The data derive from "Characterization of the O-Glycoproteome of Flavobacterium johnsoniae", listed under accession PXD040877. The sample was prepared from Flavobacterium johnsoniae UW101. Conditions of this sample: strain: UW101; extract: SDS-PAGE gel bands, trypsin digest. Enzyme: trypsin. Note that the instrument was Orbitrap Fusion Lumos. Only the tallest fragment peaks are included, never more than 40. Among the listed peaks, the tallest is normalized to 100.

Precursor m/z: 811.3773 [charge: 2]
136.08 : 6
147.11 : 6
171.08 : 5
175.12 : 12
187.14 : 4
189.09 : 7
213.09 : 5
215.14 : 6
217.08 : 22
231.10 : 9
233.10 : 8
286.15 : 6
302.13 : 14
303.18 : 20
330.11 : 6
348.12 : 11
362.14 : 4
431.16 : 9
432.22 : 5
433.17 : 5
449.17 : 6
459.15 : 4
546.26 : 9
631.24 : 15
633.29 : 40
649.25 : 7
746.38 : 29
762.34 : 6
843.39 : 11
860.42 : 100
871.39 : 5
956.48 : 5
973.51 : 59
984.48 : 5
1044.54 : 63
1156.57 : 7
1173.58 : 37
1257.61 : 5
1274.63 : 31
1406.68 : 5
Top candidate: TDMTEAINLSNEQR, probability 99%
Mods: none
Elemental formula: C64H108N20O27S
Calculated mass: 1620.7413 Da
Error: -0.8 ppm
Explained intensity: 91%
Bonds covered: 12 of 13
Source protein: Thioredoxin family protein (Fjoh_1424, A5FK12)
Residues: 26-39
Precursor neutral mass: 1620.740 Da
Identified fragments: 175.12 y1; 303.18 y2; 432.22 y3; 546.26 y4; 633.29 y5; 746.38 y6; 860.42 y7; 973.51 y8; 1044.54 y9; 1173.58 y10; 1274.63 y11; 217.08 b2; 348.12 b3; 449.17 b4; 649.25 b6; 762.34 b7; 286.15 y2-NH3; 843.39 y7-NH3; 956.48 y8-NH3; 1257.61 y11-NH3; 330.11 b3-H2O; 431.16 b4-H2O; 631.24 b6-H2O; 189.09 a2; 213.09 internal TE-H2O; 231.10 internal TE; 233.10 internal MT; 302.13 internal TEA; 362.14 internal MTE; 433.17 internal MTEA